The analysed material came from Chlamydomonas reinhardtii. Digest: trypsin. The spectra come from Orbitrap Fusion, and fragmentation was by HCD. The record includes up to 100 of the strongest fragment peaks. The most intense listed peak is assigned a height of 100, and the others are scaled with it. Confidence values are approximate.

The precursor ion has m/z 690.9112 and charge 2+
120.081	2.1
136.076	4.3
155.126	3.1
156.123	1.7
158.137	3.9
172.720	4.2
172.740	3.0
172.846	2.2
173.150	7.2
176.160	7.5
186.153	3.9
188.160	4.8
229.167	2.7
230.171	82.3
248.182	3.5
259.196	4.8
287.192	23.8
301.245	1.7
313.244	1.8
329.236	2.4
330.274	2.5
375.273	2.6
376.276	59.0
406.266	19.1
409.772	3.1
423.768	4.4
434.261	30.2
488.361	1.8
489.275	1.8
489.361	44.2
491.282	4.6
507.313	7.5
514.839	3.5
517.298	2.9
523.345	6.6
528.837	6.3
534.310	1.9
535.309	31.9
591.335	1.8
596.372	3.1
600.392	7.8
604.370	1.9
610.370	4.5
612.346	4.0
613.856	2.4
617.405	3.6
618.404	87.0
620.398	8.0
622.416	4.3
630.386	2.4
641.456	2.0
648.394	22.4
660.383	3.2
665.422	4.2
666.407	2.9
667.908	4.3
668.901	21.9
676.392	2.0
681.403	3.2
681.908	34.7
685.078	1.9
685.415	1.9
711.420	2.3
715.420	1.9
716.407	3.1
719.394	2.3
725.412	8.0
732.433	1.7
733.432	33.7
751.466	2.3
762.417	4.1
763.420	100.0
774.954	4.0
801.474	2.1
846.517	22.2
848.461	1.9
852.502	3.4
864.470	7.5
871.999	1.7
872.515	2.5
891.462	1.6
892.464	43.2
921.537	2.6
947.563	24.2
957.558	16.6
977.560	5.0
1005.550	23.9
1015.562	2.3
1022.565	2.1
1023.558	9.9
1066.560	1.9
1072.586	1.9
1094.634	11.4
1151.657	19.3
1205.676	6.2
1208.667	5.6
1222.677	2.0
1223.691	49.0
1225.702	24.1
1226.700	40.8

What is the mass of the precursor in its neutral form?
The calculation (m/z − 1.00728) × 2 returns 1379.808 Da.

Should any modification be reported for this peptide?
Yes, the following: a TMT 6/10/11-plex tag on the N-terminus and a TMT 6/10/11-plex tag on K8.

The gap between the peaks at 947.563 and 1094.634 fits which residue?
Between the peaks lies a gap of 147.071, matching phenylalanine (F), for which the residue mass is 147.068.

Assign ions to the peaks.
376.28 → y1
489.36 → y2
618.40 → y3
733.43 → y4
846.52 → y5
947.56 → y6
1094.63 → y7
287.19 → b1
434.26 → b2
535.31 → b3
648.39 → b4
763.42 → b5
892.46 → b6
1005.55 → b7
600.39 → y3-H2O
715.42 → y4-H2O
716.41 → y4-NH3
517.30 → b3-H2O
630.39 → b4-H2O
259.20 → a1
406.27 → a2
507.31 → a3
620.40 → a4
864.47 → a6
977.56 → a7
681.91 → parent-H2O 2+
120.08 → immonium F
230.17 → tag ion

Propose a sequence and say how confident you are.
(+229.16)-GFTLDELK(+229.16)
How sure: very strong

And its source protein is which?
60S ribosomal protein L13 (CHLRE_14g630100v5, A8IUV7), residues 74 to 81.

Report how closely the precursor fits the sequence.
Calculation gives m/z 690.9106, hence an error of +0.9 ppm.